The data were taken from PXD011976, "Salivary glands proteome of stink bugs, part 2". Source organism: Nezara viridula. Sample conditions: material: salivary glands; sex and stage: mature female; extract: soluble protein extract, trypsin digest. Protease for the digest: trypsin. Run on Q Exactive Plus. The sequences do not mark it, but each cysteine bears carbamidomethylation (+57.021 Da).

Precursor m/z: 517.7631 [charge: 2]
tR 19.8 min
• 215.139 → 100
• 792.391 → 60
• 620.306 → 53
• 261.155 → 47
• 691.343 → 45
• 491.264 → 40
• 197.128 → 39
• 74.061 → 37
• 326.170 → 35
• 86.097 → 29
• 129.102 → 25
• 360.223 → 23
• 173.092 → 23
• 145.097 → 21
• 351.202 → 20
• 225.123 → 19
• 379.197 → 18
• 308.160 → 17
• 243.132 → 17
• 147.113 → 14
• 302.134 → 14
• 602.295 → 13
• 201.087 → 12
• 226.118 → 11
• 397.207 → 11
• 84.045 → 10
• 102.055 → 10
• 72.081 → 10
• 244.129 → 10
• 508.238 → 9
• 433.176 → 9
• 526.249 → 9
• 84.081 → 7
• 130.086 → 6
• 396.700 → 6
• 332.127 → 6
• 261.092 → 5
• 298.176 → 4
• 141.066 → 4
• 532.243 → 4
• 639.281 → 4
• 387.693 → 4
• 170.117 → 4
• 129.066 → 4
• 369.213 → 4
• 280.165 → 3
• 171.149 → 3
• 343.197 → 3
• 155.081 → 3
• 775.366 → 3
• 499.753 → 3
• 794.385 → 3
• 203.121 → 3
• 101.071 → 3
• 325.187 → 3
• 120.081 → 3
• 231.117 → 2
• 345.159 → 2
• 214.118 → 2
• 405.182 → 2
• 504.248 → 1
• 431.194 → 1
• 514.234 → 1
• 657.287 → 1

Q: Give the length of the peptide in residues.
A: Length: 9 residues.

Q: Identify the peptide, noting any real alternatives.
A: ELTAEMVNK
Match confidence: firm

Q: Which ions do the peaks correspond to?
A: 147.113 y(1), 261.155 y(2), 360.223 y(3), 491.264 y(4), 620.306 y(5), 691.343 y(6), 792.391 y(7), 396.700 y(7)(2+), 243.132 b(2), 129.102 y(1)-H2O, 130.086 y(1)-NH3, 244.129 y(2)-NH3, 343.197 y(3)-NH3, 602.295 y(5)-H2O, 775.366 y(7)-NH3, 387.693 y(7)-H2O(2+), 225.123 b(2)-H2O, 326.170 b(3)-H2O, 397.207 b(4)-H2O, 526.249 b(5)-H2O, 657.287 b(6)-H2O, 102.055 a(1), 215.139 a(2), 145.097 int TA-CO, 155.081 int TA-H2O, 173.092 int TA, 201.087 int AE, 203.121 int MV-CO, 214.118 int VN, 231.117 int MV, 261.092 int EM, 302.134 int TAE, 332.127 int AEM, 345.159 int MVN, 431.194 int AEMV, 433.176 int TAEM, 72.081 V immonium, 74.061 T immonium, 84.045 E-H2O immonium, 84.081 K-NH3 immonium, 86.097 L/I immonium

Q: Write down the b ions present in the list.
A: b2.